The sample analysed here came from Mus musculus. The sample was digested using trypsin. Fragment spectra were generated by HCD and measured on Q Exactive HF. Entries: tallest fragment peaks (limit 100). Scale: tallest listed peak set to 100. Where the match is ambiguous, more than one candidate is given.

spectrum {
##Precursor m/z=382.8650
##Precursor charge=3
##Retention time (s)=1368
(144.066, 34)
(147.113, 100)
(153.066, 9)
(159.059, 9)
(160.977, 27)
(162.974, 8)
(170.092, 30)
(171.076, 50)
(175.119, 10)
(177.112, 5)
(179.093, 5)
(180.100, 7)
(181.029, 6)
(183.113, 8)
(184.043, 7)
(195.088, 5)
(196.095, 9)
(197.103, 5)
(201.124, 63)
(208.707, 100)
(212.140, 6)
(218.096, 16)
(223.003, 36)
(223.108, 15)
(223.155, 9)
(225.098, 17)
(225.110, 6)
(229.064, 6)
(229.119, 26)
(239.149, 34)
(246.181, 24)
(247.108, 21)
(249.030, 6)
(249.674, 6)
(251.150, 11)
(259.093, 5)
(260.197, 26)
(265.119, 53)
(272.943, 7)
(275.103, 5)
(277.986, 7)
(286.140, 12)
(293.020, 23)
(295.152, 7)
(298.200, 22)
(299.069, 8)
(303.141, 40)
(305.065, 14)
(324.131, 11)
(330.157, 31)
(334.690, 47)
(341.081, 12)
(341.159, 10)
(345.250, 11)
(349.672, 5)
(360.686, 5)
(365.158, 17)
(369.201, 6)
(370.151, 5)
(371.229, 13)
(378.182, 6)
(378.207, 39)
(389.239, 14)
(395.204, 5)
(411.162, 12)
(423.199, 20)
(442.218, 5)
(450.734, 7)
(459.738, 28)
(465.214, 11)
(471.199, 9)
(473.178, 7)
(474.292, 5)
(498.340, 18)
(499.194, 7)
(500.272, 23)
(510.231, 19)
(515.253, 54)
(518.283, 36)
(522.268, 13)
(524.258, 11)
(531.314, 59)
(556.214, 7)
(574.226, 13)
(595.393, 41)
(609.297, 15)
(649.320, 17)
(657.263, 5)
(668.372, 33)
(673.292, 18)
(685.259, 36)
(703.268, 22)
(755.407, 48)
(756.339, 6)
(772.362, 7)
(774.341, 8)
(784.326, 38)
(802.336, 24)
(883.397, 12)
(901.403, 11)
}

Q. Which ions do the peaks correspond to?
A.
- 147.113: y1
- 246.181: y2
- 345.250: y3
- 474.292: y4
- 531.314: y5
- 668.372: y6
- 334.690: y6(2+)
- 755.407: y7
- 378.207: y7(2+)
- 459.738: y8(2+)
- 524.258: y9(2+)
- 229.119: b2
- 673.292: b6
- 802.336: b7
- 901.403: b8
- 369.201: y7-H2O(2+)
- 450.734: y8-H2O(2+)
- 515.253: y9-H2O(2+)
- 784.326: b7-H2O
- 883.397: b8-H2O
- 201.124: a2
- 774.341: a7
- 286.140: internal GEV
- 324.131: internal HGE
- 411.162: internal SHGE
- 423.199: internal HGEV

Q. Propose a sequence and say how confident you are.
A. VEYSHGEVVK, probability 99%